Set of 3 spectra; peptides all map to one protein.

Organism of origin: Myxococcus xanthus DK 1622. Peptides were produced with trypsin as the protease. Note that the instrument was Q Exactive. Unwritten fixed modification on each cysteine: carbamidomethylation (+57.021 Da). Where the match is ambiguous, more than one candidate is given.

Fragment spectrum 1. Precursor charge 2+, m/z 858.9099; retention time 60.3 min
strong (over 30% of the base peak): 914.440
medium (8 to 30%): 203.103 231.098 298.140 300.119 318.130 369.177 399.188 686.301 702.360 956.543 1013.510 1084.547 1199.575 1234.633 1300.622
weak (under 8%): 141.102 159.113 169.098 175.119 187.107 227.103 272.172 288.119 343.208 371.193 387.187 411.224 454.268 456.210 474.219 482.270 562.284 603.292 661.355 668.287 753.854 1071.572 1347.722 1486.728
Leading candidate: TESVTDAVPDVMEAPR
Confidence in the match: 99%
Assigned peaks:
mz,ion
175.119,y1
272.172,y2
343.208,y3
603.292,y5
702.360,y6
914.440,y8
1013.510,y9
1084.547,y10
1199.575,y11
1300.622,y12
1486.728,y14
231.098,b2
318.130,b3
300.119,b3-H2O
399.188,b4-H2O
686.301,b7-H2O
203.103,a2
141.102,internal AP-CO
159.113,internal SV-CO
169.098,internal AP
187.107,internal SV
288.119,internal TDA
298.140,internal EAP
387.187,internal VTDA
411.224,internal VPDV

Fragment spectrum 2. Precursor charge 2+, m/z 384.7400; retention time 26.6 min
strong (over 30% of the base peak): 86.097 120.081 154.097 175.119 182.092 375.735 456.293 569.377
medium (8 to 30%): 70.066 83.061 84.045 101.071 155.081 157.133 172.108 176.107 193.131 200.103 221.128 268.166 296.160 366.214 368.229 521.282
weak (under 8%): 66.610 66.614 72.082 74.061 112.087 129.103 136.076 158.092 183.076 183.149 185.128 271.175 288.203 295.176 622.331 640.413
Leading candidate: QALAPLR
Confidence in the match: 99%
Assigned peaks:
mz,ion
175.119,y1
288.203,y2
456.293,y4
569.377,y5
640.413,y6
200.103,b2
158.092,y1-NH3
271.175,y2-NH3
368.229,y3-NH3
182.092,b2-H2O
183.076,b2-NH3
295.176,b3-H2O
296.160,b3-NH3
366.214,b4-H2O
101.071,a1
172.108,a2
375.735,p-H2O²⁺
157.133,internal AL-CO
185.128,internal AL
70.066,imm(P)
84.045,imm(Q-NH3)
86.097,imm(L/I)
112.087,imm(R-NH3)

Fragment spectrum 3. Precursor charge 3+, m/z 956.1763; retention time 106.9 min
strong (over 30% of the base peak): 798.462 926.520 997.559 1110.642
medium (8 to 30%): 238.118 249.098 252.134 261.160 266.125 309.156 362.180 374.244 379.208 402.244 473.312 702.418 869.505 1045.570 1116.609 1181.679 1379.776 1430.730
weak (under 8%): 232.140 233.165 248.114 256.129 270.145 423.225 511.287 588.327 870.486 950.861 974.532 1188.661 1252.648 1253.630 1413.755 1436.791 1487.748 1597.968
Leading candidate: LFLVTQGSQAADGAAGPTAIAGAPLWGLGR
Confidence in the match: 99%
Assigned peaks:
mz,ion
232.140,y2
402.244,y4
588.327,y5
798.462,y7
869.505,y8
926.520,y9
997.559,y10
1110.642,y11
1181.679,y12
1379.776,y14
1436.791,y15
261.160,b2
374.244,b3
473.312,b4
702.418,b6
974.532,b9
1045.570,b10
1116.609,b11
1430.730,b15
1487.748,b16
233.165,a2
238.118,internal GPT-H2O
252.134,internal PTA-H2O
256.129,internal GPT
270.145,internal PTA
511.287,internal PTAIAG

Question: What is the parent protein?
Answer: Polyketide synthase type I (MXAN_4300, Q1D4E8).

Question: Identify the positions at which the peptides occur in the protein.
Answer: LFLVTQGSQAADGAAGPTAIAGAPLWGLGR (950-979), QALAPLR (1092-1098), TESVTDAVPDVMEAPR (1296-1311).

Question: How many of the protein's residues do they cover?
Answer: 53 of 1422 residues; coverage 4%.